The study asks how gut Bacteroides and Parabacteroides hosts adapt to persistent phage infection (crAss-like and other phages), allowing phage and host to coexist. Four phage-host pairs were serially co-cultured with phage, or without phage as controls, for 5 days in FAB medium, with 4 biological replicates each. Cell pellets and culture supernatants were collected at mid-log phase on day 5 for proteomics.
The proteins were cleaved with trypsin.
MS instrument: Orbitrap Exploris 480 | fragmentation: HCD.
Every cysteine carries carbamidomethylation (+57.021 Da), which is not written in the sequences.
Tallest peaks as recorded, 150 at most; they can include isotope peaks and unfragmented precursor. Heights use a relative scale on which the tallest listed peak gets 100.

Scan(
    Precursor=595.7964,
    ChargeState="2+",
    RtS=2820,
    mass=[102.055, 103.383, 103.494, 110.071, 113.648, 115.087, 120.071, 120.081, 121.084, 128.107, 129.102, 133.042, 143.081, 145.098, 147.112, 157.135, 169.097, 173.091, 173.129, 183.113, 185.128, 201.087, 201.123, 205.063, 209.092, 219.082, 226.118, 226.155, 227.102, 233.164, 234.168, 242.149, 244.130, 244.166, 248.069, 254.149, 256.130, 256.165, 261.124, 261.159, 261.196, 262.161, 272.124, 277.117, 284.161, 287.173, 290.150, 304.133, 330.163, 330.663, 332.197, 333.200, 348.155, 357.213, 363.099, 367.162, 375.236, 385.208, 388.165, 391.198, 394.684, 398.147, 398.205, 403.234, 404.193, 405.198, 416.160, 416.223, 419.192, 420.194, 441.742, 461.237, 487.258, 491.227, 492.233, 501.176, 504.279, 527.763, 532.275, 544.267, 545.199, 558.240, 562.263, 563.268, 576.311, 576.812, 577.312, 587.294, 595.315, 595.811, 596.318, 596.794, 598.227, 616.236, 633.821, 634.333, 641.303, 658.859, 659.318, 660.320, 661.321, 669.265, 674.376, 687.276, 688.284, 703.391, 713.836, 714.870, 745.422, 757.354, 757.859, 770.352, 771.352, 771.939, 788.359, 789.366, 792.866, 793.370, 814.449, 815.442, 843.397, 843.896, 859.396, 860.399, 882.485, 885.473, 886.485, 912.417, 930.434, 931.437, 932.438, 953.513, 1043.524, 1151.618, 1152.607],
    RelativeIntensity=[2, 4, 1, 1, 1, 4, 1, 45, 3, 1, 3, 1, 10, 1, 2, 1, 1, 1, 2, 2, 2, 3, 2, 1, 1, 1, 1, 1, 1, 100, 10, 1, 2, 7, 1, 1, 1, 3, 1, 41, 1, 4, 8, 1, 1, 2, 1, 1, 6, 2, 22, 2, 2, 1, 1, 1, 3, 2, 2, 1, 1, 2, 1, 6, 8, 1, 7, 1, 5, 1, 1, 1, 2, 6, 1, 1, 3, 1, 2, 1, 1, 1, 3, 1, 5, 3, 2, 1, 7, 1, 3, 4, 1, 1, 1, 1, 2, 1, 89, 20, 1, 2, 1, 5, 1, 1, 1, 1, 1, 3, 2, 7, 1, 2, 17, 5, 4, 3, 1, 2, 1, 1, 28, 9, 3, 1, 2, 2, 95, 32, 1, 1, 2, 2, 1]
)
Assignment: FIAAEPASCPK, probability 0.99
Modified residues: only the fixed ones
Theoretical neutral mass: 1189.5801 Da
Error: -1.6 ppm
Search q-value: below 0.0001
Source protein: Tryptophan synthase beta chain (trpB, A0A139KLY2)
Residues: 323-333
Organism: Bacteroides intestinalis
Measured neutral mass: 1189.578 Da
Order not shown by the fragments: none
Peak annotations: 102.06 [imm(E)] | 115.09 [internal AA-CO] | 120.08 [imm(F)] | 121.08 [imm(F) isotope] | 129.10 [y1-H2O] | 133.04 [imm(C(cam))] | 143.08 [internal AA] | 147.11 [y1] | 157.14 [internal IA-CO] | 169.10 [internal PA] | 173.09 [internal AE-CO] | 185.13 [internal IA] | 201.09 [internal AE] | 209.09 [internal EP-H2O] | 226.16 [y2-H2O] | 227.10 [internal EP] | 233.16 [a2] | 234.17 [a2 isotope] | 244.17 [y2] | 248.07 [internal SC] | 256.13 [internal PAS] | 256.17 [internal IAA] | 261.16 [b2] | 262.16 [b2 isotope] | 272.12 [internal AAE] | 330.16 [y6^2] | 330.66 [y6^2 isotope] | 332.20 [b3] | 333.20 [b3 isotope] | 375.24 [a4] | 385.21 [internal IAAE] | 394.68 [y7^2] | 403.23 [b4] | 404.19 [y3] | 405.20 [y3 isotope] | 416.16 [internal PASC] | 491.23 [y4] | 492.23 [y4 isotope] | 504.28 [a5] | 532.28 [b5] | 562.26 [y5] | 563.27 [y5 isotope] | 641.30 [y6-H2O] | 659.32 [y6] | 660.32 [y6 isotope] | 661.32 [y6 2nd isotope] | 770.35 [y7-H2O] | 771.35 [y7-H2O isotope] | 788.36 [y7] | 789.37 [y7 isotope] | 859.40 [y8] | 860.40 [y8 isotope] | 912.42 [y9-H2O] | 930.43 [y9] | 931.44 [y9 isotope] | 932.44 [y9 2nd isotope] | 1043.52 [y10]